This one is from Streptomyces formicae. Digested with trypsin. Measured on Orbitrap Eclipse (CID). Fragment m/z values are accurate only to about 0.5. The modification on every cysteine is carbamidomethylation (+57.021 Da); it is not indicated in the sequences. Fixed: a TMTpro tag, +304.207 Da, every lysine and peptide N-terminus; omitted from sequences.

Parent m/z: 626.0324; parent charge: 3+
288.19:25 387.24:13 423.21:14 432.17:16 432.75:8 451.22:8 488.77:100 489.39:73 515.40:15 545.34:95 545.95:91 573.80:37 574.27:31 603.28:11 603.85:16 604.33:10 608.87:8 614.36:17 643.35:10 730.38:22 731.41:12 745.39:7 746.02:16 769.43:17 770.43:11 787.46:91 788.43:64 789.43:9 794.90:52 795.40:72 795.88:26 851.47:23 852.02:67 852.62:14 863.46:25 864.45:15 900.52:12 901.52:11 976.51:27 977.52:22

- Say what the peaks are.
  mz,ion
288.19,y(2)
387.24,y(3)
515.40,y(4)
643.35,y(5)
730.38,y(6)
787.46,y(7)
900.52,y(8)
451.22,y(8)^2
863.46,b(6)
976.51,b(7)
488.77,b(7)^2
545.34,b(8)^2
573.80,b(9)^2
745.39,b(12)^2
795.40,b(13)^2
851.47,b(14)^2
769.43,y(7)-H2O
731.41,y(6)+i
864.45,b(6)+i

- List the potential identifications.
  ITGGTELLGSQQVLR
Probability: 99%
Not ruled out: none in contention